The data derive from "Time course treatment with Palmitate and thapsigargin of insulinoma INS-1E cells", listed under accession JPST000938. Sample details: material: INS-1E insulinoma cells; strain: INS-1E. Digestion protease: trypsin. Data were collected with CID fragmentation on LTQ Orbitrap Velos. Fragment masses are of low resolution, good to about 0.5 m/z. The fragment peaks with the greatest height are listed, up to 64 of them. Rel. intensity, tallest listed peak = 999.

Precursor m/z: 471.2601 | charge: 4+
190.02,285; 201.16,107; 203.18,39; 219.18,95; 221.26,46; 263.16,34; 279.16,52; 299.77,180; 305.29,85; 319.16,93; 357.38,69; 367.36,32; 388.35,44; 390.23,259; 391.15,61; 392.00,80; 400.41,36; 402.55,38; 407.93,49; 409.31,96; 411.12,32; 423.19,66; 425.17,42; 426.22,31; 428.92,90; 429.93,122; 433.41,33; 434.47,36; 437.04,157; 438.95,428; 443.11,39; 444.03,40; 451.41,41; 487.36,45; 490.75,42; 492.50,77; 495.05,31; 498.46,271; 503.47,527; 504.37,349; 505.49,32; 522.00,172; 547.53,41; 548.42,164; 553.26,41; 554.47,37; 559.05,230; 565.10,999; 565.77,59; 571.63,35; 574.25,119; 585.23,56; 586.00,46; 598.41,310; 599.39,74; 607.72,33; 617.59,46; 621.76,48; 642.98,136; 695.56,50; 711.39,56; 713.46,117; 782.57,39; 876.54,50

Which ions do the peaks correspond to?
190.02: b1, 299.77: y2++, 319.16: b2, 390.23: b3, 391.15: b3 M+1, 437.04: y5+++, 438.95: y4++, 451.41: y1, 498.46: y7+++, 522.00: y8+++, 565.10: y9+++, 574.25: b5, 598.41: y2, 599.39: y2 M+1, 642.98: b8++, 713.46: y3, 782.57: y8++, 876.54: y4

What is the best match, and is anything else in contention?
[Acetyl]-M[Oxidation]EAIAK[iTRAQ8plex]YDFK[iTRAQ8plex] 0.99

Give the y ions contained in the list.
y1, y2, y3, y4, y5, y7, y8 and y9.

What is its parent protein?
Growth factor receptor-bound protein 2 (Grb2, P62994, Rattus norvegicus), residues 1 to 10 (shared; other genes: 1).